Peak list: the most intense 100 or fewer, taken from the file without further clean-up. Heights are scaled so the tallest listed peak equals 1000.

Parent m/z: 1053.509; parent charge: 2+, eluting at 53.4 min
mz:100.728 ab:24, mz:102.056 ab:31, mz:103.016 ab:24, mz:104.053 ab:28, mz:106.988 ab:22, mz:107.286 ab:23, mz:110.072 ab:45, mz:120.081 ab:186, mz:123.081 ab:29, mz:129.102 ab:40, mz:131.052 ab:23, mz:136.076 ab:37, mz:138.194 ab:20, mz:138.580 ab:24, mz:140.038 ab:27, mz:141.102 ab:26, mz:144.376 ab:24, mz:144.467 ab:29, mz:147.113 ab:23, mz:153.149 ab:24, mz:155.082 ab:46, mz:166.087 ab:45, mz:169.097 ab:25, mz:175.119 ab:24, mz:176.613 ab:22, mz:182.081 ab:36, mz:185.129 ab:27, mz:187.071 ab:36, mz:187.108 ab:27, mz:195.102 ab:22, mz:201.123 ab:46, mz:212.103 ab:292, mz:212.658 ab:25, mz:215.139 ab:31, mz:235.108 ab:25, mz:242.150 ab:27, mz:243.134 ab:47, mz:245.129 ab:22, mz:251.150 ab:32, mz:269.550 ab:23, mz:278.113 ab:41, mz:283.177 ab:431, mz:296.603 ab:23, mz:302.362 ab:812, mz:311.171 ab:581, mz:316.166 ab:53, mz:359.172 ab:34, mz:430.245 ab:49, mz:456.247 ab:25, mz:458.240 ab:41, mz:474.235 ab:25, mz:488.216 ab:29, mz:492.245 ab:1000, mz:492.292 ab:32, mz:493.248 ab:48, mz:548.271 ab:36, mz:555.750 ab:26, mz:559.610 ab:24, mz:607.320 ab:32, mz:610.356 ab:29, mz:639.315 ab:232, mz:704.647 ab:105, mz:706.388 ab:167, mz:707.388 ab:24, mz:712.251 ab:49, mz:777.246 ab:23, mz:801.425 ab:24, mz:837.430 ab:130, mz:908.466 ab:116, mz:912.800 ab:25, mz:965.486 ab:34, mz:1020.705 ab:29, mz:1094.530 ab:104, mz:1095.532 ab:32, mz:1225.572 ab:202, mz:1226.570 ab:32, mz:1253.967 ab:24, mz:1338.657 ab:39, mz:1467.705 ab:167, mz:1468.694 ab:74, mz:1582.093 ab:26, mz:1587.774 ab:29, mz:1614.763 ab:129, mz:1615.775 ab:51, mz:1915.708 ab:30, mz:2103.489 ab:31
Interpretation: LHGLADVMAGEMIEFPGGVY 99%
Modifications: none | Elemental formula: C95H144N22O28S2 | Bond coverage: 13 of 19 | Protein match: ATP synthase subunit alpha 2 (atpA2, Q5ZR99) | Organism: Legionella pneumophila | Precursor neutral mass: 2105.003 Da | Peptide ends: one end was not made by the enzyme | Order not fixed by the main ion series: L1-H2, G3-A5, P16-V19
Fragment annotation:
102.056: immonium E
104.053: immonium M
110.072: immonium H
120.081: immonium F
136.076: immonium Y
155.082: internal PG
182.081: y(1)
185.129: internal LA
187.071: internal AD
212.103: internal PGG
215.139: internal IE-CO
242.150: internal GLA
243.134: internal IE
245.129: internal FP
251.150: b(2)
311.171: internal PGGV
359.172: internal VMAG
492.245: y(5)
492.292: b(5)
493.248: y(5) M+1
607.320: b(6)
639.315: y(6)
706.388: b(7)
707.388: b(7) M+1
837.430: b(8)
908.466: b(9)
965.486: b(10)
1094.530: b(11)
1095.532: b(11) M+1
1225.572: b(12)
1226.570: b(12) M+1
1338.657: b(13)
1467.705: b(14)
1614.763: b(15)
1615.775: b(15) M+1

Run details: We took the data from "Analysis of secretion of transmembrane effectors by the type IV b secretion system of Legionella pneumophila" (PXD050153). Sample origin: Legionella pneumophila. Proteins were digested with trypsin. How were the spectra acquired? On Q Exactive, using HCD.